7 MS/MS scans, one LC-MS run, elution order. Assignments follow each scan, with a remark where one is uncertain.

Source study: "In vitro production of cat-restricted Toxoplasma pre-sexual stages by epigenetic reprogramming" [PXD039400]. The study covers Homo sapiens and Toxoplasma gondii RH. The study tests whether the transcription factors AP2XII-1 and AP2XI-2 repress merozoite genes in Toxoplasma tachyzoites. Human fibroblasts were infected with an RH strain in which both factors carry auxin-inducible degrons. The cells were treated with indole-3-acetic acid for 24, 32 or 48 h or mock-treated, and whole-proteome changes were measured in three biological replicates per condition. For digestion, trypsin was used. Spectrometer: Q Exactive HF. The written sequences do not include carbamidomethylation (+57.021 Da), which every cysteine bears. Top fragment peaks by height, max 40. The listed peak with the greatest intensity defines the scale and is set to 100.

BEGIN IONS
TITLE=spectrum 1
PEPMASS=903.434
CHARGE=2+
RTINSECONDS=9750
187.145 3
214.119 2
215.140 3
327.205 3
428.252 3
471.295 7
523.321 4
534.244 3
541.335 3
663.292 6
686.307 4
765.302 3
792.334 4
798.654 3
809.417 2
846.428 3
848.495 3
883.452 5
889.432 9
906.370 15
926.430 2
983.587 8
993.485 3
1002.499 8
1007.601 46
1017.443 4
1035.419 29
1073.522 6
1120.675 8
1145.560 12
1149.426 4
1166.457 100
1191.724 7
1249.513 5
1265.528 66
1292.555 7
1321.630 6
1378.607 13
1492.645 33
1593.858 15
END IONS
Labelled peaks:
534.244,y4
663.292,y5 +E
792.334,y6 +E
906.370,y7 +N
1035.419,y8 +E
1166.457,y9 +M
1265.528,y10 +V
1378.607,y11 +L
1492.645,y12 +N
215.140,b2 +TL
428.252,b4 +VN
541.335,b5 +L
1149.426,y9-NH3
523.321,b5-H2O
883.452,b8-NH3
187.145,a2
214.119,internal VN
327.205,internal LVN
Possible sequences:
1. TLVNLVMENEENNMR	0.99
Elemental formula: C73H124N22O27S2

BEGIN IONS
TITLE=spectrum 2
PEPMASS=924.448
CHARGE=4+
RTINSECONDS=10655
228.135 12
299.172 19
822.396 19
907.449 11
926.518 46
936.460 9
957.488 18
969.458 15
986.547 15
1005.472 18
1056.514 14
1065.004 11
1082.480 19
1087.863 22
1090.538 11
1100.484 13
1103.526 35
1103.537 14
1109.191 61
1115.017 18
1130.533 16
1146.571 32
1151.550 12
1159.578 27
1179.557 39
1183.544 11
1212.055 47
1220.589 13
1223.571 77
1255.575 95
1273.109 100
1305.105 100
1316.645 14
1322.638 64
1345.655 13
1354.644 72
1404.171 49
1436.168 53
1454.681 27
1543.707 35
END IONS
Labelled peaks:
822.396,y7
1146.571,y11
1115.017,y19(2+)
1183.544,y20(2+) +H
1212.055,y21(2+) +G
1255.575,y22(2+) +S
1305.105,y23(2+) +V
1354.644,y24(2+) +V
1436.168,y25(2+) +Y
1543.707,y27(2+) +NT
1109.191,y30(3+) +PAA
228.135,b2 +VQ
299.172,b3 +A
1151.550,y20-CH4SO(2+)
1223.571,y22-CH4SO(2+)
1273.109,y23-CH4SO(2+)
1322.638,y24-CH4SO(2+)
1404.171,y25-CH4SO(2+)
Possible sequences:
1. VQAAPAANTYVVSGHYEERPNM[Oxidation]FPGGLPGMFSQR	0.90
Elemental formula: C163H244N46O49S2

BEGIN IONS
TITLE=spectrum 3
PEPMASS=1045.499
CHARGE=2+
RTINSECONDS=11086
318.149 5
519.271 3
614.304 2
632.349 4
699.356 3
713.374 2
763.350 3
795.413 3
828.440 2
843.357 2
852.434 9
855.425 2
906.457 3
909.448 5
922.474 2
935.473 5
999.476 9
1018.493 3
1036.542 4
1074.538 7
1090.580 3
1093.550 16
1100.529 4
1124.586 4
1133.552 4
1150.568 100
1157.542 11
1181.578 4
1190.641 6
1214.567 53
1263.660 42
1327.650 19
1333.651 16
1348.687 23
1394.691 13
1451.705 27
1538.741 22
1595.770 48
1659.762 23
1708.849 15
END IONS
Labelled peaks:
519.271,y4
632.349,y5 +L
795.413,y6 +Y
852.434,y7 +G
999.476,y8 +M[Oxidation]
1100.529,y9 +T
1157.542,y10 +G
1214.567,y11 +G
1327.650,y12 +I
1659.762,y16
318.149,b3 +VAM[Oxidation]
763.350,b8
935.473,y8-CH4SO
1093.550,y10-CH4SO
1150.568,y11-CH4SO
1263.660,y12-CH4SO
1394.691,y13-CH4SO
1451.705,y14-CH4SO
1538.741,y15-CH4SO
1595.770,y16-CH4SO
1708.849,y17-CH4SO
614.304,b7-H2O
Possible sequences:
1. VAM[Oxidation]IGSGMIGGTM[Oxidation]GYLCALR	0.99
Elemental formula: C87H148N24O27S4

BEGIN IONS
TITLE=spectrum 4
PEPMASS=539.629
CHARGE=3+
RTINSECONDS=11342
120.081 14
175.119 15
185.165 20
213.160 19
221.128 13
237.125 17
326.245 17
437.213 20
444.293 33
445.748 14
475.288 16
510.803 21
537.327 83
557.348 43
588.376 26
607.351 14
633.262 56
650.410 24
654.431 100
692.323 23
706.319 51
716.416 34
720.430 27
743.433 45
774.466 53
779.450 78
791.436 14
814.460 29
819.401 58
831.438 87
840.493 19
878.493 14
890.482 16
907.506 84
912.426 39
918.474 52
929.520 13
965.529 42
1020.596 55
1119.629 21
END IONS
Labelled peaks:
475.288,y5
588.376,y6 +L
774.466,y8 +SV
633.262,b6
912.426,b9-H2O
Possible sequences:
1. DHPPEGPLSVLAASVK	0.90
Elemental formula: C72H117N19O23

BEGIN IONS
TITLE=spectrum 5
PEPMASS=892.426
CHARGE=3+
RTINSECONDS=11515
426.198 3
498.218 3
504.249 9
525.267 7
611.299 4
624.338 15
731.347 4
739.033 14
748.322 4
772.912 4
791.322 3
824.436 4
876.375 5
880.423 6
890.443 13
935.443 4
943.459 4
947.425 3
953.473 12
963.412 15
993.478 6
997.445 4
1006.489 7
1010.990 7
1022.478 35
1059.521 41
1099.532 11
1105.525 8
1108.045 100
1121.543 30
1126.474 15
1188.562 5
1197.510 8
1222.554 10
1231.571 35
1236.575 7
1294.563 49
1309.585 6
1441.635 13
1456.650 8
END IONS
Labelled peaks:
504.249,y4
748.322,y6 +DE
876.375,y7 +Q
963.412,y8 +S
1126.474,y9 +Y
1197.510,y10 +A
1294.563,y11 +P
1441.635,y12 +F
426.198,b4
525.267,b5 +V
624.338,b6 +V
1022.478,b10
1121.543,b11 +V
1231.571,y22-NH3(2+)
498.218,internal PGDEV
Possible sequences:
1. VPNDVVPGDEVLFPAYSQDEPEMK	0.99
Elemental formula: C119H179N27O41S

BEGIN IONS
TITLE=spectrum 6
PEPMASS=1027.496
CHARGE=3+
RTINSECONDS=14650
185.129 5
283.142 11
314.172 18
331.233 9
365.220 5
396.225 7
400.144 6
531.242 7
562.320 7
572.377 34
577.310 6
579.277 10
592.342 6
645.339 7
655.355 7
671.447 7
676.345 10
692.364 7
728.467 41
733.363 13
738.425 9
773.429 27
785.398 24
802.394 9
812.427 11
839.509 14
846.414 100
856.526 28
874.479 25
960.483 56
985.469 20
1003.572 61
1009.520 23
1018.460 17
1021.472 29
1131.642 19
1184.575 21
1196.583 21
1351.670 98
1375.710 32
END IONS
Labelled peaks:
331.233,y3 +LAK
572.377,y6 +GAI
671.447,y7 +V
728.467,y8 +G
856.526,y9 +Q
1131.642,y11 +QF
185.129,b2 +LA
314.172,b3 +E
839.509,y9-NH3
802.394,b7-H2O
Possible sequences:
1. LAELYTEQSMM[Oxidation]TYENEQFQGVGAILAK	0.50
2. LAELYTEQSM[Oxidation]MTYENEQFQGVGAILAK	0.40
The site of the modification is ambiguous.

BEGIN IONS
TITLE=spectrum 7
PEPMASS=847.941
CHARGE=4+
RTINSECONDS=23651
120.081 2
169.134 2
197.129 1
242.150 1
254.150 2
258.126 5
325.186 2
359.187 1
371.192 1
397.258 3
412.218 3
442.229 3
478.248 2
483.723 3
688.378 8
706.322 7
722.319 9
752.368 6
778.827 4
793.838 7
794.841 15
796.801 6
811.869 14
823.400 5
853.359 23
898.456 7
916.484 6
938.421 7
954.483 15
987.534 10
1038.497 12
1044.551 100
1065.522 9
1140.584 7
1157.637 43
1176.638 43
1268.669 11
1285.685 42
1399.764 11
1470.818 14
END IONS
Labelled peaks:
397.258,y3 +HLK
688.378,y5 +YQ
916.484,y7 +EV
987.534,y8 +A
1044.551,y9 +G
1157.637,y10 +I
1285.685,y11 +Q
1176.638,y22(2+)
1268.669,y24(2+) +IA
722.319,b6
853.359,b7 +M
1140.584,y10-NH3
254.150,b3-CH4SO
169.134,internal PV-CO
197.129,internal PV
242.150,internal IQ
325.186,internal APVG
371.192,internal IQE
412.218,internal PVGAS
442.229,internal IQEA
120.081,immonium F
Possible sequences:
1. VAM[Oxidation]QEFMIAPVGASTIQEAIQIGAEVYQHLK	0.60
2. VAMQEFM[Oxidation]IAPVGASTIQEAIQIGAEVYQHLK	0.25
The site of the modification is ambiguous.